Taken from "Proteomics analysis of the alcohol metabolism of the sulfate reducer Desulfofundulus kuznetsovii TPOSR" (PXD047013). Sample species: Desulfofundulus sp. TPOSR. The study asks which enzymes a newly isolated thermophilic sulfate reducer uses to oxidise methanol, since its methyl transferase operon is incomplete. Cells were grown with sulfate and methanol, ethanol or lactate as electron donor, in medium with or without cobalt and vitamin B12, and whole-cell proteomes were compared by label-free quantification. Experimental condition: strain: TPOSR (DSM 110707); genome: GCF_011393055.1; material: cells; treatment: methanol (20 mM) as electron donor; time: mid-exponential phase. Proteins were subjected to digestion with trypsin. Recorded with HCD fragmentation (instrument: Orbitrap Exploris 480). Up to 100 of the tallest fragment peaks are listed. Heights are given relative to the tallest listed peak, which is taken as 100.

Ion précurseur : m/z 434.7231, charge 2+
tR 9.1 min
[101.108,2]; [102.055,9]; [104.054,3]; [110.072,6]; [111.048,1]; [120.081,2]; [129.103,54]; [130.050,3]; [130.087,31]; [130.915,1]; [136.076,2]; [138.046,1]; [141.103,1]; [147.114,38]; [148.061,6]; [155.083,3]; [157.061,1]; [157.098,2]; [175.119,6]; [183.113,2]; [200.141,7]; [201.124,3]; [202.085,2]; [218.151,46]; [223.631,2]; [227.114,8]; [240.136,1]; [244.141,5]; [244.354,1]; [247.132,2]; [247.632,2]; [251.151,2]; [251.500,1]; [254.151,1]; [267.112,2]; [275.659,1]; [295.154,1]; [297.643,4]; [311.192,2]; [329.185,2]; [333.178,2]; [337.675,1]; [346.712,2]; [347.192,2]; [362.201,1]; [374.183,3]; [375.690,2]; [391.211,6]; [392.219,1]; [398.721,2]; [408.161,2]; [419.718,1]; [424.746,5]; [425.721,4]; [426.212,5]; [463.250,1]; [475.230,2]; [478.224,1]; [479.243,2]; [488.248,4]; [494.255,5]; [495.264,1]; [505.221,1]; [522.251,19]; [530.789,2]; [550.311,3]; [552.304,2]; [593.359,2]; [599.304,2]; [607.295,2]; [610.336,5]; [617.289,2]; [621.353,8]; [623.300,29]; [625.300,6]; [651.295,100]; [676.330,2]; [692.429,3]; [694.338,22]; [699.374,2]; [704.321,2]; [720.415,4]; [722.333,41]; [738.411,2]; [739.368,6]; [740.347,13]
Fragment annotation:
* 147.114 = y1
* 218.151 = y2
* 347.192 = y3
* 625.300 = y5
* 244.141 = b2
* 391.211 = b3
* 522.251 = b4
* 651.295 = b5
* 722.333 = b6
* 129.103 = y1-H2O
* 130.087 = y1-NH3
* 200.141 = y2-H2O
* 201.124 = y2-NH3
* 329.185 = y3-H2O
* 607.295 = y5-H2O
* 227.114 = b2-NH3
* 374.183 = b3-NH3
* 505.221 = b4-NH3
* 704.321 = b6-H2O
* 494.255 = a4
* 623.300 = a5
* 694.338 = a6
* 425.721 = p-H2O²⁺
* 426.212 = p-NH3²⁺
* 408.161 = FME internal
* 101.108 = K immonium
* 102.055 = E immonium
* 104.054 = M immonium
* 120.081 = F immonium
Sequence: SRFMEAK (98%)
Modifications: none
Monoisotopic mass: 867.4273 Da
Matched intensity: 76%
Bonds covered: 5 of 6
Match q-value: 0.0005
Measured neutral mass: 867.432 Da
Specificity: one end was not made by the enzyme